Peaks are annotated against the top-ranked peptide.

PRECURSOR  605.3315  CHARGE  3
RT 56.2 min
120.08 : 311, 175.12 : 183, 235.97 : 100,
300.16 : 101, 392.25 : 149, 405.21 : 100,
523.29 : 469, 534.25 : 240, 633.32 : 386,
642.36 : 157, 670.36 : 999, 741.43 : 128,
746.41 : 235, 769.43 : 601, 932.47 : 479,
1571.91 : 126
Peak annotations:
120.08,F immonium
175.12,y1
300.16,int LGE
392.25,b1
405.21,y3
523.29,b2
534.25,y4
633.32,y5
642.36,a3
670.36,b3
741.43,a4
746.41,y6
769.43,b4
932.47,y8
Call: (tmtpro)-SMFVLGELVETER
Posterior probability: 0.99
PTMs: a TMTpro tag on the N-terminus; Molecular formula: C74[13C]7H133N17[15N]2O25S; Calculated mass: 1812.9616 Da; Explained intensity: 95%; Cleavages seen: 10 of 12; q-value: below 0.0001; Protein: Rho guanine nucleotide exchange factor 25 (Arhgef25, Q9CWR0); Location: 200-212; Taxon: Mus musculus; Measured neutral mass: 1812.973 Da; Order not shown by the fragments: G6-E7, T11-E12

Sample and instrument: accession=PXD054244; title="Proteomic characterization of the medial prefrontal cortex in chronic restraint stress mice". organism=Mus musculus. Peptides were produced with trypsin as the protease. The spectra were recorded on Orbitrap Fusion Lumos.